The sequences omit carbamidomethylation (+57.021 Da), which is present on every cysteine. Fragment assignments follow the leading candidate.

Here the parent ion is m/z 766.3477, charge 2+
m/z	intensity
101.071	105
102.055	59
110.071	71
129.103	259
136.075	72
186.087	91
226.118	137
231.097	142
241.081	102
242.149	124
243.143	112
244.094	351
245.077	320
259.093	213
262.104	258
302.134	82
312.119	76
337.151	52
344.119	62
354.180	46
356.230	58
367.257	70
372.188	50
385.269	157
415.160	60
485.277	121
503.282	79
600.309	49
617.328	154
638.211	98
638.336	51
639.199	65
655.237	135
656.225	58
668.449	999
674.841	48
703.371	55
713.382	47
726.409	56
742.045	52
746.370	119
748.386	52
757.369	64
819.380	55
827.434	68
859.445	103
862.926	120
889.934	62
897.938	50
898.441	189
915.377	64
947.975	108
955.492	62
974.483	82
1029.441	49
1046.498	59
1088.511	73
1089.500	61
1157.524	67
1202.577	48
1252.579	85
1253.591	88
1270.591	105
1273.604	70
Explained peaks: {"y2": 262.104, "y4": 503.282, "y5": 617.328, "y6": 746.370, "y7": 859.445, "y8": 974.483, "y9": 1088.511, "y10": 1202.577, "y11": 1273.604, "b2": 259.093, "b8": 915.377, "b10": 1157.524, "b11": 1270.591, "y2-H2O": 244.094, "y2-NH3": 245.077, "y4-H2O": 485.277, "y5-NH3": 600.309, "b2-H2O": 241.081, "b3-H2O": 312.119, "b6-H2O": 655.237, "b6-NH3": 656.225, "b11-H2O": 1252.579, "a1": 102.055, "a2": 231.097, "a3": 302.134, "int(AN)": 186.087, "int(IQ)": 242.149, "int(NK)": 243.143, "int(NND)": 344.119, "int(ENK-H2O)": 354.180, "int(NKI)": 356.230, "int(ENK)": 372.188, "int(ANND)": 415.160, "imm(Q)": 101.071, "b11-H2O M+1": 1253.591}
Suggested sequence: EEANNDLENKIQD (0.99)
PTMs: none; Chemical formula: C61H98N18O28; Calculated mass: 1530.6798 Da; Bond coverage: 10 of 12; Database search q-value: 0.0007; Protein's organism: Homo sapiens; Peptide ends: one end was not made by the enzyme; Order taken from the database: Q12-D13

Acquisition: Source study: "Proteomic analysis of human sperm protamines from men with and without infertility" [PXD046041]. The sample derives from Homo sapiens. Conditions of this sample: material: sperm; extract: acid-extracted protamines, gel bands of protamine 1 and 2. Digest: chymotrypsin. The measurements were made on Orbitrap Fusion Lumos.